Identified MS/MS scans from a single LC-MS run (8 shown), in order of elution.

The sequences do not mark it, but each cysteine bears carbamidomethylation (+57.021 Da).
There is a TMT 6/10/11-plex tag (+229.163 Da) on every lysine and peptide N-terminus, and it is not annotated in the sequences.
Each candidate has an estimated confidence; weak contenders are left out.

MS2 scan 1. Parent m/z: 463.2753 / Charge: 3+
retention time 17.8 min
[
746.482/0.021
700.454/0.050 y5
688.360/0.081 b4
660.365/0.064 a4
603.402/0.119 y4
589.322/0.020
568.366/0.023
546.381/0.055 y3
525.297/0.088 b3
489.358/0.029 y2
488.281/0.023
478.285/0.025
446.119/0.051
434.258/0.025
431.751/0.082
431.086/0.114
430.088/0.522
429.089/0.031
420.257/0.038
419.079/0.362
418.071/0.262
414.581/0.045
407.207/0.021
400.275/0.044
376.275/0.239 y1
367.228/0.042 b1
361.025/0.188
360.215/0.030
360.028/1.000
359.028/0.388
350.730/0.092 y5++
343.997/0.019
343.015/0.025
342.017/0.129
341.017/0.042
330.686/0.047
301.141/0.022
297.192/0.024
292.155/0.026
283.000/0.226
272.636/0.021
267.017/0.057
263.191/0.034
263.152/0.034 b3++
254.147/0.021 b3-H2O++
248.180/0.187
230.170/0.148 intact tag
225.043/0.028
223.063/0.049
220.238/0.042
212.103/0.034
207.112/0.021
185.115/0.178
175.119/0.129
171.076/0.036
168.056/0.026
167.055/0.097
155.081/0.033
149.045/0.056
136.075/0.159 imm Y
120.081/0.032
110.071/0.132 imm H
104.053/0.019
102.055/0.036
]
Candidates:
1. HTGYPGGIK - near certain, 99%
Monoisotopic mass: 1386.8025 Da; Protein match: Large ribosomal subunit protein uL13 (rplM, A0A6P1ZMX9); Protein's organism: Oceanidesulfovibrio marinus; Observed mass: 1386.804 Da

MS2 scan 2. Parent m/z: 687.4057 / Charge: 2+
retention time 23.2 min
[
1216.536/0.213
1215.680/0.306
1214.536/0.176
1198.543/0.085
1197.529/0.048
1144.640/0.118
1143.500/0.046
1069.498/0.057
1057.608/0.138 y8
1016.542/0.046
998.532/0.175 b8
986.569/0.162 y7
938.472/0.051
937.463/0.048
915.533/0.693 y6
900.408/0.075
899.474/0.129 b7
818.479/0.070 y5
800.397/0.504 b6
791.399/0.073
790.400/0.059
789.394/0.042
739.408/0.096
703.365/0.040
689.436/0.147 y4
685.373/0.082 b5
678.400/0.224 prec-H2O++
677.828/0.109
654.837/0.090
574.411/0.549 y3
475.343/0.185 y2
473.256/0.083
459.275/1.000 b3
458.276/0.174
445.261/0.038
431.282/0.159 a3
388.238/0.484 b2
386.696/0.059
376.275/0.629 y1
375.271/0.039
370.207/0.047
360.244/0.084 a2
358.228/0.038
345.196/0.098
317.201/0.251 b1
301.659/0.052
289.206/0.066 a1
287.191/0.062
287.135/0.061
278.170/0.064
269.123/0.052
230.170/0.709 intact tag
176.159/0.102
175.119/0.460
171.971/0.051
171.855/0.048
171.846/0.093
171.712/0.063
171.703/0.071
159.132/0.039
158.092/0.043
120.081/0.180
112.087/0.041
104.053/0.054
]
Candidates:
1. SAAPEDVVK - near certain, 99%
Monoisotopic mass: 1372.7968 Da; Protein match: Alanine--tRNA ligase (alaS, A0ABX6NMT4); Protein's organism: Oceanidesulfovibrio marinus; Observed mass: 1372.797 Da

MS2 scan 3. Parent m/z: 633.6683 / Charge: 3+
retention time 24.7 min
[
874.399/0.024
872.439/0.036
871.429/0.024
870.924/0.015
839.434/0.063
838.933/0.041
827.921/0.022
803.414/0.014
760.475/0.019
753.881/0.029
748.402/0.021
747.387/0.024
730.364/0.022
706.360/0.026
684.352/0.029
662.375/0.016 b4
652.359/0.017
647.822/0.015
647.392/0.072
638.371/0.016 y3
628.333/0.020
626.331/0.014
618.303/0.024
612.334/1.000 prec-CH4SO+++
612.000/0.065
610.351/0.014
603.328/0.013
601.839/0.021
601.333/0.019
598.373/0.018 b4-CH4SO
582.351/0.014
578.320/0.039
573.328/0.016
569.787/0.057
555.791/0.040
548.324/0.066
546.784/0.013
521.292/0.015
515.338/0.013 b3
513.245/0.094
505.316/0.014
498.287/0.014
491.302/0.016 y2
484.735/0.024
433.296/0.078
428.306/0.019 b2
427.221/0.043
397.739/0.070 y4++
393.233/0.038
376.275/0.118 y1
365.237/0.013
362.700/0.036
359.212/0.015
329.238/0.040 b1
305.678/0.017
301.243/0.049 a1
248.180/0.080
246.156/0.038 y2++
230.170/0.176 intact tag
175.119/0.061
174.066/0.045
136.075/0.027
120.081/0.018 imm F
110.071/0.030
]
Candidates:
1. VVSM[Oxidation]PCADRFDK - very likely, 90%
Monoisotopic mass: 1897.9796 Da; Protein match: Transketolase (tkt, A0A6P1ZK50); Protein's organism: Oceanidesulfovibrio marinus; Observed mass: 1897.983 Da

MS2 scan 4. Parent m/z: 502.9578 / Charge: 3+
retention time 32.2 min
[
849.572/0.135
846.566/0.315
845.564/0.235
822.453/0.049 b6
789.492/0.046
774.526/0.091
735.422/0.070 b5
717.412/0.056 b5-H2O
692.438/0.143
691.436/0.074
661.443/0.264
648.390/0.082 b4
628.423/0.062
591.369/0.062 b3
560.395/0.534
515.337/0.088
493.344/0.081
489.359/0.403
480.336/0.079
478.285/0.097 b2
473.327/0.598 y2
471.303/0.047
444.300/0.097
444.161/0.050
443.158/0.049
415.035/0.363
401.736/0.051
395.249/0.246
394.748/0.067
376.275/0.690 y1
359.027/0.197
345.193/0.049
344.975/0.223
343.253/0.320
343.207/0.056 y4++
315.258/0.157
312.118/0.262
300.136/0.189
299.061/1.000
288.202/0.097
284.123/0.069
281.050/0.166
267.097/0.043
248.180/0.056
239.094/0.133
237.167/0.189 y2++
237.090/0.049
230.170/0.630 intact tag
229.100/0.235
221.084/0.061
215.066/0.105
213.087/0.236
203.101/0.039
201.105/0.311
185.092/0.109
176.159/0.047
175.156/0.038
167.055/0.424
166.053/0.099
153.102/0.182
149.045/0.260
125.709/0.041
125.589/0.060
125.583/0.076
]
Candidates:
1. TFLGSSPDPK - near certain, 99%
Monoisotopic mass: 1505.8495 Da; Protein match: Motility protein A (DQK91_02095, A0A6P1ZLR4); Protein's organism: Oceanidesulfovibrio marinus; Observed mass: 1505.852 Da

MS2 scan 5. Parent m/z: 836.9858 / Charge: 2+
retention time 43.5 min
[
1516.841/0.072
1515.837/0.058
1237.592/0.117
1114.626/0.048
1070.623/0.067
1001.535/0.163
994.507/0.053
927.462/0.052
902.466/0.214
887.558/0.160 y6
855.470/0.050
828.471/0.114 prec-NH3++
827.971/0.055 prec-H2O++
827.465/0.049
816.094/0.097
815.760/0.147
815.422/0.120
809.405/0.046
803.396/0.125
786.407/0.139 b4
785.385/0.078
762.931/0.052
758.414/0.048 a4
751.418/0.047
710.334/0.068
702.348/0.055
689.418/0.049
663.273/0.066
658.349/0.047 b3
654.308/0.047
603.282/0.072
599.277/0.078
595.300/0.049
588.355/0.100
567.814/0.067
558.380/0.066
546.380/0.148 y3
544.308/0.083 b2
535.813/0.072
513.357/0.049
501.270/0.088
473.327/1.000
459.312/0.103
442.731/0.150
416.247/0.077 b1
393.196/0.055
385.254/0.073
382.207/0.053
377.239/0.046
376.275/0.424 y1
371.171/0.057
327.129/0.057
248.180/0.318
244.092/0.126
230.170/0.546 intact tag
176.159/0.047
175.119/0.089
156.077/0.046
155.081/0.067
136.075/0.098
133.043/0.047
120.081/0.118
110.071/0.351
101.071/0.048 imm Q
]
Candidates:
1. WQNQPMIGLK - near certain, 99%
Monoisotopic mass: 1671.9536 Da; Protein match: Choline dehydrogenase (betA, A0ABX6NM91); Protein's organism: Oceanidesulfovibrio marinus; Observed mass: 1671.957 Da

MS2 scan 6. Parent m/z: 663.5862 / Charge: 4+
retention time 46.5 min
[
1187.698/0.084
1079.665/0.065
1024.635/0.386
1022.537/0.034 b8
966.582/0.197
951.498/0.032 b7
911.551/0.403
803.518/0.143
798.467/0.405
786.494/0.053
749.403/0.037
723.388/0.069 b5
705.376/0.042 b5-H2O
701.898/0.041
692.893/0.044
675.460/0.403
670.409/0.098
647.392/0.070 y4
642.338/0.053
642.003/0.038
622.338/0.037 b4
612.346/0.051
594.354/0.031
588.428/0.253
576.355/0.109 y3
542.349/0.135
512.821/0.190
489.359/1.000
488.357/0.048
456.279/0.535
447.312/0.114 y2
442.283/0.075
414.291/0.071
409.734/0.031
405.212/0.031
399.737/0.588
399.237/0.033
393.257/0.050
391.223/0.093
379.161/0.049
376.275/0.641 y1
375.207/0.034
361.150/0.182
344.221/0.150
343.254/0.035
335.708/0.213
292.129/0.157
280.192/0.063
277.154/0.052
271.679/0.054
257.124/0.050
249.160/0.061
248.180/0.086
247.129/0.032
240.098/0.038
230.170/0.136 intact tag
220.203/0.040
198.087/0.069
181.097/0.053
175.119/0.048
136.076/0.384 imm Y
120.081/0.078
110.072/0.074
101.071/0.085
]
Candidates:
1. AGYTTIDALDYSEDM[Oxidation]LAEAK - very likely, 90%
Monoisotopic mass: 2650.3090 Da; Observed mass: 2650.316 Da
Another precursor seems to contribute: LAQQQIIYQSVLK (3+), giving b2 = 414.291, y2 = 489.359, b3 = 542.349, y3 = 588.428, b4 = 670.409, y4 = 675.460, b5 = 798.467, y5 = 803.518, b6 = 911.551, y6 = 966.582, b7 = 1024.635, y7 = 1079.665, b8 = 1187.698

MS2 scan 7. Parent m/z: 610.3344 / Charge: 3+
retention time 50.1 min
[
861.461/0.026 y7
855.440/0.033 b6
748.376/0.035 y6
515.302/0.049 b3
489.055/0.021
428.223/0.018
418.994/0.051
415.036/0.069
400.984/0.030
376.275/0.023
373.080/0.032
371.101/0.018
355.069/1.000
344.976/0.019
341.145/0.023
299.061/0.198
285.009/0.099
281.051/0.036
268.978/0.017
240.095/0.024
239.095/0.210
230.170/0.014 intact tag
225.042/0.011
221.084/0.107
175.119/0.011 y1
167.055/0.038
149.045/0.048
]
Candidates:
1. VDAPQDILSQLNMR - very likely, 90%
Monoisotopic mass: 1827.9716 Da; Observed mass: 1827.981 Da

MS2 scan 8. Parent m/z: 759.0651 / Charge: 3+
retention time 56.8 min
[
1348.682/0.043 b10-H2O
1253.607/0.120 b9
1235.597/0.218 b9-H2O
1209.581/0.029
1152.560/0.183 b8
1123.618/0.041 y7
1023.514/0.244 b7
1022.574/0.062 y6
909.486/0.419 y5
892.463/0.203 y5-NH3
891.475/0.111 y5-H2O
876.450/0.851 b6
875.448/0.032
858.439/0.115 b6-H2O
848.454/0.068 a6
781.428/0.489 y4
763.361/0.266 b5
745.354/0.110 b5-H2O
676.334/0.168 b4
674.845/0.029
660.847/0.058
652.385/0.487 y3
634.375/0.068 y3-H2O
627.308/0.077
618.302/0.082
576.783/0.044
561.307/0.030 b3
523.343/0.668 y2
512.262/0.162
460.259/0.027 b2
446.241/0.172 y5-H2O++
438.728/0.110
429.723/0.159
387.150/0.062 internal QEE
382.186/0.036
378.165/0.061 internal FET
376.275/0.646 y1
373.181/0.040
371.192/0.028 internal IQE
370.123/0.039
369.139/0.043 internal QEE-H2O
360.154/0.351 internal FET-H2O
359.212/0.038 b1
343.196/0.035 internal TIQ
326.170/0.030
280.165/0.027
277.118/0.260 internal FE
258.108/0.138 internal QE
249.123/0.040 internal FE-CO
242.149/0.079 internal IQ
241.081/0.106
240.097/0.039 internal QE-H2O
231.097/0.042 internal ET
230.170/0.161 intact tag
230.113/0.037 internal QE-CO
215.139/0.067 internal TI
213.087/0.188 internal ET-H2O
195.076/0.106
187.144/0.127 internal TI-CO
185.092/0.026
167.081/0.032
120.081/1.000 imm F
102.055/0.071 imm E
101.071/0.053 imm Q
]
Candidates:
1. ETTDSLFETIQEEFK - near certain, 99%
Monoisotopic mass: 2274.1673 Da; Protein match: Uncharacterized protein (E8L03_10545, A0ABX6NGD6); Protein's organism: Oceanidesulfovibrio marinus; Observed mass: 2274.173 Da

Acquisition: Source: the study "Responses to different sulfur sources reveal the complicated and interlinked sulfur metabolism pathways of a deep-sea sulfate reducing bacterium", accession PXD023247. The biological material was derived from Oceanidesulfovibrio marinus. The digesting enzyme was trypsin. These are HCD spectra acquired on Q Exactive Plus.